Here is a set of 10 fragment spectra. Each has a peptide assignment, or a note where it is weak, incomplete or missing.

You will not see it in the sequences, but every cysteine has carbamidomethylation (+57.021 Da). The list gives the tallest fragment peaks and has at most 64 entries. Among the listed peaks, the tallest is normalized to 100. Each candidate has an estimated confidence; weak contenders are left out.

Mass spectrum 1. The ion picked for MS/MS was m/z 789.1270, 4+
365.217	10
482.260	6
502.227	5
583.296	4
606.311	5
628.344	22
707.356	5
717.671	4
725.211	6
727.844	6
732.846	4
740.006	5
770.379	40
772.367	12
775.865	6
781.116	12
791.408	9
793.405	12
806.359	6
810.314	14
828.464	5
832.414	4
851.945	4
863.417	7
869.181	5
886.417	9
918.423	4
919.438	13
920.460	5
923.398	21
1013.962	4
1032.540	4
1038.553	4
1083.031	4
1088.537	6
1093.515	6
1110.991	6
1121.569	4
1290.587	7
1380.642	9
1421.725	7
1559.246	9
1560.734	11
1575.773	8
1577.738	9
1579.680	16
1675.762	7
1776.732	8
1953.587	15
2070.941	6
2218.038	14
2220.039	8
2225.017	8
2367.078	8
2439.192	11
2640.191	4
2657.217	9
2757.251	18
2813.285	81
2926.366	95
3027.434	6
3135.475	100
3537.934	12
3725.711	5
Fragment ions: y(25) (2926.366) | y(24) (2813.285) | y(23)(3+) (919.438) | y(12)(2+) (772.367) | y(3) (365.217) | y(11) (1380.642) | y(21)-H2O(2+) (1290.587) | b(5)-NH3 (482.260) | y(8)-NH3(2+) (502.227) | b(9)-NH3 (920.460)
First choice: QVIGTGSFFPKGEDFYCVTCHETKFAK (60%); or anything else (40%)
Observed mass: 3152.479 Da

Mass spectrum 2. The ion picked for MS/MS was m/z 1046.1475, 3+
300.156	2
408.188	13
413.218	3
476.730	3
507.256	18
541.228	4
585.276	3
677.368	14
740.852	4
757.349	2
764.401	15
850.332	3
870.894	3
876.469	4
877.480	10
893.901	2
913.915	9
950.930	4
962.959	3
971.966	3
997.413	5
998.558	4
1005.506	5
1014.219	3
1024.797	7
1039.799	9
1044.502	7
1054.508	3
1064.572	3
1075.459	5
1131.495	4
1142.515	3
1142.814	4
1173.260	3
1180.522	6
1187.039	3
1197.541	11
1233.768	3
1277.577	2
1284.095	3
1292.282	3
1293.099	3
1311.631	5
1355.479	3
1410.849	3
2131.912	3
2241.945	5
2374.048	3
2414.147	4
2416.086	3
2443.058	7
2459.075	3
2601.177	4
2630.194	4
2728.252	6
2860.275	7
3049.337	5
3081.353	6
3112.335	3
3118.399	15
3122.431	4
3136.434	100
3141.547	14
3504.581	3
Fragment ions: precursor (3136.434) | y(4) (507.256) | y(7) (764.401) | y(6) (677.368) | y(3) (408.188) | b(10) (1197.541) | y(8) (877.480) | y(16)(2+) (913.915) | b(21)-NH3 (2443.058) | b(10)-NH3 (1180.522) | b(19)-H2O (2241.945) | b(8) (997.413) | b(9)-NH3(2+) (541.228) | y(23) (2601.177) | b(23) (2630.194) | b(18) (2131.912) | b(20)(2+) (1187.039) | b(15)(2+) (893.901)
First choice: DYRTGPCFTVISNQM(ox)CQGQLSGIVCTK (90%)
Modified residues: oxidation on M15
Bonds covered: 11 of 26
Observed mass: 3135.421 Da

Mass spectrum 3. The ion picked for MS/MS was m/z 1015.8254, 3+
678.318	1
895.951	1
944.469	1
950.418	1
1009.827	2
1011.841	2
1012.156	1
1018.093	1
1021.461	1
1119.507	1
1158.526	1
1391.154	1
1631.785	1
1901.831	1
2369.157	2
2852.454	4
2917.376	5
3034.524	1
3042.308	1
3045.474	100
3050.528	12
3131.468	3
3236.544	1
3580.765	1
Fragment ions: precursor (3045.474) | y(28) (2917.376) | precursor-H2O(3+) (1009.827) | b(22) (2369.157) | y(11) (1021.461) | y(10) (950.418) | y(12) (1158.526) | b(17)(2+) (944.469)
First choice: KHEFLTSVLDALSTDMVHAASDPSSSSGR (60%); or anything else (40%)
Observed mass: 3044.454 Da

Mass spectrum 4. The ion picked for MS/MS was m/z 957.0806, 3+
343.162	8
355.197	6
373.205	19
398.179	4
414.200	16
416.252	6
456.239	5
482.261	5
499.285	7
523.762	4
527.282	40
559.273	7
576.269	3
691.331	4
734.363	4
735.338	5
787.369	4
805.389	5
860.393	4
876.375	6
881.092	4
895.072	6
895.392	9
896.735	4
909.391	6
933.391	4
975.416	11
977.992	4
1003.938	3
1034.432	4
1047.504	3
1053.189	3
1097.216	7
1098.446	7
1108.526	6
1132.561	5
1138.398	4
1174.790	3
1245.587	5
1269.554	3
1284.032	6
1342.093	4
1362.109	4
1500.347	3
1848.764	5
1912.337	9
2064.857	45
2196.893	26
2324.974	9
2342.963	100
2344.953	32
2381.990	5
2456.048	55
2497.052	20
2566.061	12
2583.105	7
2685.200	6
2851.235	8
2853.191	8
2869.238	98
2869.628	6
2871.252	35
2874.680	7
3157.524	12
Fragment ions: y(20) (2342.963) | precursor (2869.238) | y(21) (2456.048) | y(18) (2064.857) | b(5) (527.282) | b(22) (2497.052) | y(3) (373.205) | b(4) (414.200) | y(22)-H2O (2566.061) | y(17)(2+) (975.416) | y(20)-H2O (2324.974) | int(DVQ) (343.162) | y(5) (559.273) | y(19)(2+) (1098.446) | y(16)-NH3(2+) (909.391) | y(22)-NH3(2+) (1284.032) | y(3)-H2O (355.197) | y(10) (1108.526) | b(16) (1848.764) | y(11) (1245.587) | b(7) (805.389) | b(21) (2381.990) | y(13)(2+) (735.338) | b(7)-H2O (787.369) | y(23)(2+) (1342.093) | y(15)(2+) (860.393)
First choice: ADVQLFMDDDSYSHHSGLEYADPEK (99%)
Modified residues: none
Bonds covered: 14 of 24
Observed mass: 2868.220 Da

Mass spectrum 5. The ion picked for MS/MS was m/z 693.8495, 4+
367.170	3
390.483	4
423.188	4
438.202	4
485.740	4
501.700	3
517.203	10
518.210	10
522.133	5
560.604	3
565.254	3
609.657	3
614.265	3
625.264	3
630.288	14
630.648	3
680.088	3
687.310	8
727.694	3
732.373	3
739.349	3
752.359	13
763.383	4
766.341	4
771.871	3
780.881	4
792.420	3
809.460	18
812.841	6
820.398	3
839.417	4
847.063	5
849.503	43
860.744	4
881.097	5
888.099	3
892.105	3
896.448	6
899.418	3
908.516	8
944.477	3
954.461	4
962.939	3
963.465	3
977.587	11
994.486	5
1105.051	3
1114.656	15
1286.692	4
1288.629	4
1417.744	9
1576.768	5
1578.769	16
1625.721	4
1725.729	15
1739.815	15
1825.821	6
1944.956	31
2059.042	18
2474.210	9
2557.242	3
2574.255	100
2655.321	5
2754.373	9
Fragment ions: y(22) (2574.255) | y(7) (849.503) | y(17) (1944.956) | y(9) (1114.656) | y(8) (977.587) | int(TYDH) (517.203) | y(12) (1417.744) | y(23)-H2O (2655.321) | y(11) (1286.692) | y(13)-NH3(2+) (780.881) | y(19)(3+) (732.373) | y(22)-NH3 (2557.242) | y(16)(2+) (944.477)
First choice: VVTYDHIGPNVCMGDHKPVFLAFR (90%)
Modified residues: only the fixed ones
Bonds covered: 9 of 23
Observed mass: 2771.369 Da

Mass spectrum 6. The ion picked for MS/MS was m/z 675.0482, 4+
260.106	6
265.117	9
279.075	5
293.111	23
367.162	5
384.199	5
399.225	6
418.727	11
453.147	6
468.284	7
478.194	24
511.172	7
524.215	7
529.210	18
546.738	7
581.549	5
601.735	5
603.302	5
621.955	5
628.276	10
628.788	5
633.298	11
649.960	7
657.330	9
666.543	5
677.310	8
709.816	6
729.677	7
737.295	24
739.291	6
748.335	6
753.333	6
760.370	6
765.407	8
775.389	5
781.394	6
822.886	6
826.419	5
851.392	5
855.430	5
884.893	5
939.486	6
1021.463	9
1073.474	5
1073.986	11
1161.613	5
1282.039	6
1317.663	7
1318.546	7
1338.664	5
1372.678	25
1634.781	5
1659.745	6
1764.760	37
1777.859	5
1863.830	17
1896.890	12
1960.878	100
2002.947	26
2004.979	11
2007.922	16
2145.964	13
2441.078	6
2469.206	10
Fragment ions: y(16) (1960.878) | y(14) (1764.760) | int(YEGQ) (478.194) | b(6) (737.295) | y(4) (529.210) | y(15) (1863.830) | y(18) (2145.964) | y(16)-CH4SO (1896.890) | y(8) (1021.463) | y(10) (1318.546) | b(2) (260.106) | int(CYE) (453.147) | y(18)(2+) (1073.474) | y(15)(3+) (621.955)
First choice: VCYEGQPVGEFIHCLQNHPEHM(ox) (85%); or anything else (15%)
Modified residues: oxidation on M22
Bonds covered: 8 of 21
Observed mass: 2696.164 Da

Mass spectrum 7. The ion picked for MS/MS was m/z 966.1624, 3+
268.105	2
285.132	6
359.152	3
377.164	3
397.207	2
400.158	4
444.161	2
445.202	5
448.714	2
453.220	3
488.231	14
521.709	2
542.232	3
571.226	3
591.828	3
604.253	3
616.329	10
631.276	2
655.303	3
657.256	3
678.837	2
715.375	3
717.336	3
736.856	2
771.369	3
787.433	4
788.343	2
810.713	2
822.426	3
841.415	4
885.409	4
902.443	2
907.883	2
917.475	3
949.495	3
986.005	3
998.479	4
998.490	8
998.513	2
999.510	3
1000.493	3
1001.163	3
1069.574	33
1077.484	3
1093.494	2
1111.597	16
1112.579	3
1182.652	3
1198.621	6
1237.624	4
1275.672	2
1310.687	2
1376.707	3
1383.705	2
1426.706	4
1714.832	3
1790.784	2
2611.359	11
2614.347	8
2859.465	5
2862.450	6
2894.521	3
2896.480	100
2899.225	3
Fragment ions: precursor (2896.480) | y(9) (1069.574) | b(10) (1111.597) | y(4) (488.231) | y(5) (616.329) | b(9) (998.490) | b(11) (1198.621) | b(2) (285.132) | y(16)-NH3(2+) (841.415) | b(8) (885.409) | b(3) (400.158) | b(12)-H2O (1237.624) | y(10)(2+) (591.828) | b(6)-H2O (657.256) | y(10) (1182.652) | b(17) (1714.832) | int(SAAE) (359.152) | b(13)(2+) (678.837)
First choice: FHDTSSPLLISGTSAAELPWAVKPEDK (90%)
Modified residues: none
Bonds covered: 11 of 26
Observed mass: 2895.465 Da

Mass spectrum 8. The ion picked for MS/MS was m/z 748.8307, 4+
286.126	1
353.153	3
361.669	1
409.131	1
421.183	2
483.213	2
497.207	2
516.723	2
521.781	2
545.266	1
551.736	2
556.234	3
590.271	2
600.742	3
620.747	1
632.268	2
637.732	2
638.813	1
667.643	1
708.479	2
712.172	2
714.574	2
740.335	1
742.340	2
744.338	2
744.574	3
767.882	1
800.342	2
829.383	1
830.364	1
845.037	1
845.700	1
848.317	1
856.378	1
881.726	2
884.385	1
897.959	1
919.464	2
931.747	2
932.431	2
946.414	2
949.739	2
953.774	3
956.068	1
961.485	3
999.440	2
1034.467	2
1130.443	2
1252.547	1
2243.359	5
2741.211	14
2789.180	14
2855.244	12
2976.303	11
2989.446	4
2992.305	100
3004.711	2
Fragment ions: precursor (2992.305) | y(24) (2741.211) | b(24) (2789.180) | y(25) (2855.244) | precursor-NH3(4+) (744.574) | b(3) (353.153) | b(10) (1130.443) | y(6) (590.271) | b(9)(2+) (497.207) | precursor-H2O(4+) (744.338) | b(8)-NH3 (848.317) | y(13)(2+) (767.882) | y(8)-NH3 (856.378)
First choice: HNTAGSHCQHCAPLYNDRPWEAADGK (90%)
Modified residues: only the fixed ones
Bonds covered: 8 of 25
Observed mass: 2991.294 Da

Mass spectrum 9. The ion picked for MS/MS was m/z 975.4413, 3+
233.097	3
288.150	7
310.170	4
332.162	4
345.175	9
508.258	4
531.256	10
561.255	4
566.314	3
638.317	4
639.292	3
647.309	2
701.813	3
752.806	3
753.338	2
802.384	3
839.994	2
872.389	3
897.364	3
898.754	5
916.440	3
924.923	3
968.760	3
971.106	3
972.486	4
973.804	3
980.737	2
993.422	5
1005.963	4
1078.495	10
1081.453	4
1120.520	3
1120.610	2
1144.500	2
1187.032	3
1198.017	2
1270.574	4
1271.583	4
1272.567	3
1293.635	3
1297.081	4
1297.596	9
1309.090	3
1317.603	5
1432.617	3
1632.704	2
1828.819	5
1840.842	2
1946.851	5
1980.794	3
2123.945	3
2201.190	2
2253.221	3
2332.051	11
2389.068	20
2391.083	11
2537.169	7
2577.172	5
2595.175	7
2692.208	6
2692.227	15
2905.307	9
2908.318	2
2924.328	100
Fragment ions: precursor (2924.328) | y(21) (2389.068) | y(24) (2692.227) | y(20) (2332.051) | y(9) (1078.495) | b(17)-H2O (1828.819) | y(6) (638.317) | b(3) (332.162) | y(23)(2+) (1297.081) | b(2) (233.097) | b(19) (2123.945) | b(13) (1432.617) | b(15) (1632.704)
First choice: TMVGFGPEDDHFVAELTYNYGVGDYK (90%)
Modified residues: none
Bonds covered: 9 of 25
Observed mass: 2923.302 Da

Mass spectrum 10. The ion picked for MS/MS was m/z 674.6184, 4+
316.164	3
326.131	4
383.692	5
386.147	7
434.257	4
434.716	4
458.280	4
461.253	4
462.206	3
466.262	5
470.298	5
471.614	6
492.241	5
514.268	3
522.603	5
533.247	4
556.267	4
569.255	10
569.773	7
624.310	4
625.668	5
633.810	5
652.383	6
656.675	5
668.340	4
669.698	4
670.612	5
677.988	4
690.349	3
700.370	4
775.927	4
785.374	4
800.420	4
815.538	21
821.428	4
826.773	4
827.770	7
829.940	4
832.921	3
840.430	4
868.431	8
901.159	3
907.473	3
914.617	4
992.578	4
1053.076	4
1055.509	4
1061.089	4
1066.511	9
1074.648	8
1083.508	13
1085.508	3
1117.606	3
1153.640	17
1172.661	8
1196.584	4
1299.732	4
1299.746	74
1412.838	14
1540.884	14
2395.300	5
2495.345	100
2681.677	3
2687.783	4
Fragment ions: y(21) (2495.345) | y(11) (1299.746) | y(7) (815.538) | y(12) (1412.838) | y(13) (1540.884) | b(8) (868.431) | y(9) (1074.648) | y(12)(3+) (471.614) | b(11)-NH3(2+) (633.810) | int(IDKL) (470.298) | y(18)(2+) (1061.089) | b(8)(2+) (434.716) | y(8) (914.617) | b(4) (462.206) | y(19)(2+) (1117.606) | b(12)-NH3(2+) (690.349)
First choice: SITCIHGVWTQLPQCVAIDKLKK (90%)
Modified residues: only the fixed ones
Bonds covered: 10 of 22
Observed mass: 2694.444 Da

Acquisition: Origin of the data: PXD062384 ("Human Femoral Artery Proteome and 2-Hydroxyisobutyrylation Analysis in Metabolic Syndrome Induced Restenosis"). The sample was taken from Homo sapiens. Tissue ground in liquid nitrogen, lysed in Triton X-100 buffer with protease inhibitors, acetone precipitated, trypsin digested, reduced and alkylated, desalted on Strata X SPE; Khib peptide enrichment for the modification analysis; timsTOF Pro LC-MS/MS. Enzyme used for proteolysis: trypsin. The data come from timsTOF Pro. Multiply charged fragments may be listed at their singly charged m/z, since the data were charge-deconvoluted.